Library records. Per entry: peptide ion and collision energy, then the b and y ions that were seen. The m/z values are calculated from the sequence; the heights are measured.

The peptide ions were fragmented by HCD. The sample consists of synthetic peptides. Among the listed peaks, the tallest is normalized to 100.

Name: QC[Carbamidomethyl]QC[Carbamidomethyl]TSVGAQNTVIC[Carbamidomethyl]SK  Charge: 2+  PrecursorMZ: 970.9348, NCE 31
147.113	8	y1
234.145	25	y2
289.096	49	b2
394.175	100	y3
417.155	37	b3
507.260	85	y4
577.186	6	b4
606.328	24	y5
707.376	15	y6
821.419	25	y7
864.334	2	b7
949.477	15	y8
1020.514	17	y9
1077.536	95	y10
1176.604	24	y11
1263.636	31	y12
1364.684	17	y13
1524.714	10	y14
1652.773	4	y15

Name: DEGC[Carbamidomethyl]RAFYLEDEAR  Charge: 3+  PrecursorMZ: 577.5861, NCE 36
175.119	28	y1
245.077	28	b2
246.156	56	y2
345.137	2	b6++
375.199	53	y3
490.226	54	y4
618.230	13	b5
619.268	100	y5
621.266	3	b10++
635.315	3	y10++
689.267	16	b6
715.330	8	y11++
732.352	63	y6
743.841	65	y12++
836.336	45	b7
895.416	25	y7
999.399	29	b8
1042.484	6	y8
1112.483	13	b9
1113.521	10	y9
1241.526	4	b10

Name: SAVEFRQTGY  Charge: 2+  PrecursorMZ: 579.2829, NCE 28
159.076	36	b2
182.081	20	y1
239.103	21	y2
258.145	23	b3
340.150	4	y3
387.187	8	b4
409.711	3	b7++
450.714	2	y7++
460.235	2	b8++
468.209	2	y4
488.746	1	b9++
500.248	17	y8++
624.310	19	y5
690.357	6	b6
771.378	70	y6
818.416	16	b7
900.421	100	y7
919.463	16	b8
976.485	14	b9
999.489	42	y8
1070.526	2	y9

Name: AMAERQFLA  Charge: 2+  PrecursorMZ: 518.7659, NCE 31
203.085	100	b2
203.139	61	y2
274.122	17	b3
344.166	22	b6++
417.700	35	b7++
474.242	9	b8++
559.266	17	b5
634.367	26	y5
687.324	78	b6
763.410	61	y6
947.477	22	b8
965.487	13	y8